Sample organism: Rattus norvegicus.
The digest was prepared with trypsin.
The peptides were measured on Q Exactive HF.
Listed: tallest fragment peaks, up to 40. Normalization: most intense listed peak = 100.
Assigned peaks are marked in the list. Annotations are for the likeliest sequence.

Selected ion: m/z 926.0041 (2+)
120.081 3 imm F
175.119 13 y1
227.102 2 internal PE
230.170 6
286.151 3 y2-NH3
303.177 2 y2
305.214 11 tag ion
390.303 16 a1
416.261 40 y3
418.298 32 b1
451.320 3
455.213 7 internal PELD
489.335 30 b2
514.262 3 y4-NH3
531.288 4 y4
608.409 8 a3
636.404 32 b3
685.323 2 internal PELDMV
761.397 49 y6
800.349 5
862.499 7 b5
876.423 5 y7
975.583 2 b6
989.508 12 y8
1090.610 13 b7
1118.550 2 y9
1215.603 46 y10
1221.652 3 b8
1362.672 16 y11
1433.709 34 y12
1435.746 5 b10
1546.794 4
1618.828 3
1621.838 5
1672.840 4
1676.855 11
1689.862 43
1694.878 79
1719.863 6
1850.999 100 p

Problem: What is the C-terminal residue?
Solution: Arginine, i.e. R.

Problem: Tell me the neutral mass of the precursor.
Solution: The expression (m/z − 1.00728) × 2 evaluates to 1849.994 Da.

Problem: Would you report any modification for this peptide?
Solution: Yes. On the peptide: a TMTpro tag on the N-terminus.

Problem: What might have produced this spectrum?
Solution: [+304.2071]-IAFPELDMVDLQR
Certainty: almost certain
Alternative assignments: none close

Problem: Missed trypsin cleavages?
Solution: No.